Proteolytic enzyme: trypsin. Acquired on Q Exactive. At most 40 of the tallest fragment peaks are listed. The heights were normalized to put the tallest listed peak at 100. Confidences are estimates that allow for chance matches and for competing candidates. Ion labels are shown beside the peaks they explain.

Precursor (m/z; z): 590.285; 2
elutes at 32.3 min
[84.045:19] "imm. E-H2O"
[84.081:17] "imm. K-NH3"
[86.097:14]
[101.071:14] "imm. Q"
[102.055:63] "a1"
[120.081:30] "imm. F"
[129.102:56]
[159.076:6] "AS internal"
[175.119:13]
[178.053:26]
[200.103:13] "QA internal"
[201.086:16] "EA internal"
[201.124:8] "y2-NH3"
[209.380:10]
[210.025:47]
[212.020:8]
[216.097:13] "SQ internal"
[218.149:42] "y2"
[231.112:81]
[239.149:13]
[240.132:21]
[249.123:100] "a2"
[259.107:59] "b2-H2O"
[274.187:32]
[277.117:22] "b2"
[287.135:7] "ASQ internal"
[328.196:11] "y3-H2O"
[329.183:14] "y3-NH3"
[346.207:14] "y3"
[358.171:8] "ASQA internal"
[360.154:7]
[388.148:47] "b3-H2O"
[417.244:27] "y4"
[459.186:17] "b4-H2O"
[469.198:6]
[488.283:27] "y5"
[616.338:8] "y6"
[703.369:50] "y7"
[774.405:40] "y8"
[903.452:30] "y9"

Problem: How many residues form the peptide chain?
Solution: Its length is 11 residues.

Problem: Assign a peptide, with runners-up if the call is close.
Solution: EFEASQAAQKA
Probability: 99%

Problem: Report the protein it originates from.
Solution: Cell division protein DivIVA (RAM_41685, A0A9R0P5S6), residues 194 to 204.